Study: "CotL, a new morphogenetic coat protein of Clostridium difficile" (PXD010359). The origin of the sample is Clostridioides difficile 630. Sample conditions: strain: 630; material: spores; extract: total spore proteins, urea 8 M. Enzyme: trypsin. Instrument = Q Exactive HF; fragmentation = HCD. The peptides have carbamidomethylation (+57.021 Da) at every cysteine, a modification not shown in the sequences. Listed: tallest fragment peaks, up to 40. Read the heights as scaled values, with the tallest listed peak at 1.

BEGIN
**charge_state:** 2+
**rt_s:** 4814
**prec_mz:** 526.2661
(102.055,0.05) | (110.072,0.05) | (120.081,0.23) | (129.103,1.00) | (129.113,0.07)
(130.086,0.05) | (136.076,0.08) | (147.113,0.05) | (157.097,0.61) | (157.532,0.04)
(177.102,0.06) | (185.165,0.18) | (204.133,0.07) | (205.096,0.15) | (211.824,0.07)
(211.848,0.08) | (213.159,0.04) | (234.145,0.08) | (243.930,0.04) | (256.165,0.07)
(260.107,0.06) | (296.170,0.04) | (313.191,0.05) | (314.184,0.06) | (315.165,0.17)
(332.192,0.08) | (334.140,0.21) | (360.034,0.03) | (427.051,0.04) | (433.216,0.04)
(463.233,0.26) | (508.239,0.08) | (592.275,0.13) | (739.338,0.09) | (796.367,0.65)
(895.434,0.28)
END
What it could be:
* [+43.0058]-LVGFEMQGK (confidence 90%)
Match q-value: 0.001; Protein's organism: Clostridioides difficile; Stretches of unproven order: none
Peak assignments: y1 = 147.113, y2 = 204.133, y3 = 332.192, y4 = 463.233, y5 = 592.275, y6 = 739.338, y7 = 796.367, y8 = 895.434, b1 = 157.097, b2 = 256.165, b3 = 313.191, y1-NH3 = 130.086, y3-H2O = 314.184, y3-NH3 = 315.165, a1 = 129.103, GF-CO internal = 177.102, GF internal = 205.096, MQ internal = 260.107, GFE internal = 334.140, imm(E) = 102.055, imm(F) = 120.081